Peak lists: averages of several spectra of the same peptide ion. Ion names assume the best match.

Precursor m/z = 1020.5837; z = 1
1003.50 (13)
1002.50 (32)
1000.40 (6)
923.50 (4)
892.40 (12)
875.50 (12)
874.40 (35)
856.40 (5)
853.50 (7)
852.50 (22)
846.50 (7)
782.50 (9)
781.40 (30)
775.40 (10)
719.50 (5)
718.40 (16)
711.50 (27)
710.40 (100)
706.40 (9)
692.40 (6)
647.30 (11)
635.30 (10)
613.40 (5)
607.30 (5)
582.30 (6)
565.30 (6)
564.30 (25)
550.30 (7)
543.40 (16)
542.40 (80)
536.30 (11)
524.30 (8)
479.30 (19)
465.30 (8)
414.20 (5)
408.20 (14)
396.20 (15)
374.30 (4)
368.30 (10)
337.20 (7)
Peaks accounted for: 542.40 (y6) | 613.40 (y7 +A) | 710.40 (y8 +P) | 781.40 (y9 +A) | 852.50 (y10 +A) | 923.50 (y11 +A) | 408.20 (b5) | 479.30 (b6 +A) | 647.30 (b8 +PA) | 718.40 (b9 +A) | 775.40 (b10 +G) | 874.40 (b11 +V) | 1002.50 (prec-H2O) | 543.40 (y6 M+1) | 711.50 (y8 M+1) | 719.50 (b9 M+1) | 782.50 (y9 M+1) | 853.50 (y10 M+1) | 875.50 (b11 M+1)
Top candidate: PAAAPAPAAGVK (high)
Explained intensity: 71%
Bond coverage: 10 of 11
Protein match: Dihydrolipoyllysine-residue acetyltransferase component of pyruvate dehydrogenase complex (aceF, P06959)
Organism: Escherichia coli

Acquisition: Derived from Escherichia coli. Fragmentation = CID. Fragment tolerance: 0.5 m/z.